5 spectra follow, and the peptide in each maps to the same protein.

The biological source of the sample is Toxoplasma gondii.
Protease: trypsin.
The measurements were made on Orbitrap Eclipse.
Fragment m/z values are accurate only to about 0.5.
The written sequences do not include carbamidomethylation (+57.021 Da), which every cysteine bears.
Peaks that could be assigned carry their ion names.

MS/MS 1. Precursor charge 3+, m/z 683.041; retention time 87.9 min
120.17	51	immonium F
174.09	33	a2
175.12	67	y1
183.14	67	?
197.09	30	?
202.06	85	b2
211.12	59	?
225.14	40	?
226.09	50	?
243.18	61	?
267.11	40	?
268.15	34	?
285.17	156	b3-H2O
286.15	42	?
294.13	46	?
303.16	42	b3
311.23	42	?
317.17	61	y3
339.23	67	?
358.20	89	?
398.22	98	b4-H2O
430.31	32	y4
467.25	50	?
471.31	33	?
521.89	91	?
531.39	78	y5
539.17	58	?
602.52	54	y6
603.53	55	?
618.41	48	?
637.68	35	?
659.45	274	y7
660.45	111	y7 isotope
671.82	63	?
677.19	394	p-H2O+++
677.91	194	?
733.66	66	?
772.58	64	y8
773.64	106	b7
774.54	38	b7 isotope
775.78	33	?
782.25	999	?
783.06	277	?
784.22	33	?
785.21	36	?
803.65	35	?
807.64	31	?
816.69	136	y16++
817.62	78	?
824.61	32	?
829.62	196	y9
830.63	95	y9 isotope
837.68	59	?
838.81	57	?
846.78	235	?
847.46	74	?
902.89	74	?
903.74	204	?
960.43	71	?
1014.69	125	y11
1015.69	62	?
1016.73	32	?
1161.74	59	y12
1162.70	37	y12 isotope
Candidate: NSTLPIFIM(ox)GQGLGATIAAR
Posterior probability: 0.99
Other possibilities: none found

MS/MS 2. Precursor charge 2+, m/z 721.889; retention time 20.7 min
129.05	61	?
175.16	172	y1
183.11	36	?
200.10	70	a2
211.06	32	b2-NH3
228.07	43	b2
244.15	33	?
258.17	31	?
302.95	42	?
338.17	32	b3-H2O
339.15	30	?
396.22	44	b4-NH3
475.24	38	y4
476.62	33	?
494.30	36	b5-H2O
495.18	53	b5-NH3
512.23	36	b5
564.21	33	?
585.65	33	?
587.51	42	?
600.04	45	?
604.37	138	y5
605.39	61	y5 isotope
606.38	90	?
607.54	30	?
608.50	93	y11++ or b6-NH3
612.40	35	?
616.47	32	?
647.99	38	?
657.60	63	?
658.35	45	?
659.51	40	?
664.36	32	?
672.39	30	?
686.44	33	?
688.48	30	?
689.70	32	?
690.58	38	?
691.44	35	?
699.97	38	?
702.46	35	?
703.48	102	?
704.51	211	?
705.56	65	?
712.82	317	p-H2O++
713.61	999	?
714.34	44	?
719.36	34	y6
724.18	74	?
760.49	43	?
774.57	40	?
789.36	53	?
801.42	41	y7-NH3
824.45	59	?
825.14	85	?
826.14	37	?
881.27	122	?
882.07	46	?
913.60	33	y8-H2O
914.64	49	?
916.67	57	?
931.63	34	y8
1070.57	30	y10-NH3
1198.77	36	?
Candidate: QVQGVIVDESGRR
Posterior probability: 0.99
Other possibilities: none found

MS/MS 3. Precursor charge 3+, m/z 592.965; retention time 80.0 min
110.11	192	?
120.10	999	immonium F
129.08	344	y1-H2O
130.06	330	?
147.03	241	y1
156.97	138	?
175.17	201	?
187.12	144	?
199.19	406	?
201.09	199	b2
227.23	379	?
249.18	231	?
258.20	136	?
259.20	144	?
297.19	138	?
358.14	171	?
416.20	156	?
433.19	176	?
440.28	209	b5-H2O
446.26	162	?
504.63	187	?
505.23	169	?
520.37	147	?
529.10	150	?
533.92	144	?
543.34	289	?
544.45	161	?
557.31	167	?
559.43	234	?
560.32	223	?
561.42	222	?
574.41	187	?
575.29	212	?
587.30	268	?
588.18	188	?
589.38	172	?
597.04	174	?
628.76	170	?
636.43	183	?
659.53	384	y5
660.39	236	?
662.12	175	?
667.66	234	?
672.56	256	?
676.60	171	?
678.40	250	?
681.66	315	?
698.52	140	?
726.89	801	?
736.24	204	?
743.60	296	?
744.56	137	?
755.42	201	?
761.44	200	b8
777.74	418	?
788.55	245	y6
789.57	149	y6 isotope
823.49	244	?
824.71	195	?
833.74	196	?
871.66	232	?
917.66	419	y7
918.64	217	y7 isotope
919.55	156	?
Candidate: EAAEGFVGVEEVQWVK
Posterior probability: 0.99
Other possibilities: none found

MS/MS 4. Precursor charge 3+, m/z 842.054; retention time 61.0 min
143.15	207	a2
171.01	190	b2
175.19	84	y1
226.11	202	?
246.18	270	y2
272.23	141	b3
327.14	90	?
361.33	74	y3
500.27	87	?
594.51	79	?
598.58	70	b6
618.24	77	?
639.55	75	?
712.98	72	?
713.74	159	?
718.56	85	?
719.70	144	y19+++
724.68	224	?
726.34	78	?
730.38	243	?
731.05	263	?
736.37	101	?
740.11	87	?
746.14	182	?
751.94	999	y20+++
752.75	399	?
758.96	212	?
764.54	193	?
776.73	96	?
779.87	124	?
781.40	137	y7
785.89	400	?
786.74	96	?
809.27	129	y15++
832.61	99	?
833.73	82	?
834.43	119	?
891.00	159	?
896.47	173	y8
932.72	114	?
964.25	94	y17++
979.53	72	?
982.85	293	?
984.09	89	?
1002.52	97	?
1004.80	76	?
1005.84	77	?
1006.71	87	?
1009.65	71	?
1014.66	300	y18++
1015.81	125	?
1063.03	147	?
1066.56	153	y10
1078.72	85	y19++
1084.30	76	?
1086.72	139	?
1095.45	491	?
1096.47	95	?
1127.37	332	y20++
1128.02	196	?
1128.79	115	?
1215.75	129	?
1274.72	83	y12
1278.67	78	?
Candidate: GLTPQTM(ox)YTQIAHGIDSAM(ox)DDAR
Posterior probability: 0.99
Other possibilities: none found

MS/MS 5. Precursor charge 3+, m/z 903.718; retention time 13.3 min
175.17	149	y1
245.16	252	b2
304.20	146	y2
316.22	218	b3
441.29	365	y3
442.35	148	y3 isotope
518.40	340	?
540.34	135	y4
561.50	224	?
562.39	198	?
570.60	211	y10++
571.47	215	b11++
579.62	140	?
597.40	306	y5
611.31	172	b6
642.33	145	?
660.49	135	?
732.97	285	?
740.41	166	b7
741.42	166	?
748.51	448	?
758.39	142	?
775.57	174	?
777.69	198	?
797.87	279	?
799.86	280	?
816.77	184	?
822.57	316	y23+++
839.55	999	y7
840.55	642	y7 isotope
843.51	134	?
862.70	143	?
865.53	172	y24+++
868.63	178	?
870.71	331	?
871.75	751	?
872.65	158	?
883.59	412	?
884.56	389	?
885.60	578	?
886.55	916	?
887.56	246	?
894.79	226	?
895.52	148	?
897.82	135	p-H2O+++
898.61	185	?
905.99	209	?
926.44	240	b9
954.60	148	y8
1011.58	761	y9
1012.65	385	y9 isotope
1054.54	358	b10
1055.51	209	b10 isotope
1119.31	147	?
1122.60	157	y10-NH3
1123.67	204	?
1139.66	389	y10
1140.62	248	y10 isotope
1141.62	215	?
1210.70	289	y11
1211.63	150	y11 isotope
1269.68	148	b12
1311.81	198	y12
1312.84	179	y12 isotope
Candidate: DEAASHEDAQSQETAQGDNQGVHER
Posterior probability: 0.99
Other possibilities: none found

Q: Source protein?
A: Serine aminopeptidase S33 domain-containing protein (TGME49_286580, S8F5C0).

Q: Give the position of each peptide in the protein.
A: NSTLPIFIMGQGLGATIAAR (193-212), GLTPQTMYTQIAHGIDSAMDDAR (374-396), DEAASHEDAQSQETAQGDNQGVHER (656-680), EAAEGFVGVEEVQWVK (733-748), QVQGVIVDESGRR (849-861).

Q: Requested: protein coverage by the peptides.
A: Covered residues: 97/955 (10%).